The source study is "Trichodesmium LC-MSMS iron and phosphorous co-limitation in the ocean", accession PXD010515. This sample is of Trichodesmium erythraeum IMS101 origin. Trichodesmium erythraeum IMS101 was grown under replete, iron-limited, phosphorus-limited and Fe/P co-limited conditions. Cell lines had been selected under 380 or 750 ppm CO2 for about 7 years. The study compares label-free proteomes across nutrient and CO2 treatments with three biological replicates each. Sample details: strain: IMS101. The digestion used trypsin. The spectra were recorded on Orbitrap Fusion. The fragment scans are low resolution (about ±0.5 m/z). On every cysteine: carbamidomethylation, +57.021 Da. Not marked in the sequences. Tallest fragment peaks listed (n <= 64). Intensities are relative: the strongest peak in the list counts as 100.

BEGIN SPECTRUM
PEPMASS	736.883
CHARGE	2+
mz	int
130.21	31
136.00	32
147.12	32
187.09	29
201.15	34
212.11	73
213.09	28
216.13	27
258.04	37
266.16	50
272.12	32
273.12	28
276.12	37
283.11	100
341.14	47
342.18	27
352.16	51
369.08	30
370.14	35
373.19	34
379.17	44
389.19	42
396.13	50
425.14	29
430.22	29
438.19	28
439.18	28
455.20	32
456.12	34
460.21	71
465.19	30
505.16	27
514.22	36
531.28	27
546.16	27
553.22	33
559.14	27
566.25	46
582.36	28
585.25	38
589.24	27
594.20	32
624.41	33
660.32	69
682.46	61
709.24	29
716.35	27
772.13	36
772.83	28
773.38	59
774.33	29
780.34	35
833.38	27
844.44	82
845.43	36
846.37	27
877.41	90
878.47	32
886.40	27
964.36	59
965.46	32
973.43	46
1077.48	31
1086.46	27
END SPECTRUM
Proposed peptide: GNTNLEAIAEAIEK
Assignment confidence: 0.99
Modified residues: none; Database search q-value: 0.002; Source protein: Transketolase (Tery_0450, Q119B5); Residues: 224-237; Measured neutral mass: 1471.751 Da
What each peak is: y1 at 147.12 | y2 at 276.12 | y3 at 389.19 | y4 at 460.21 | y5 at 589.24 | y6 at 660.32 | y7 at 773.38 | y8 at 844.44 | y9 at 973.43 | y10 at 1086.46 | b3 at 273.12 | b4-H2O at 369.08 | b4-NH3 at 370.14 | y7 M+1 at 774.33 | y8 M+1 at 845.43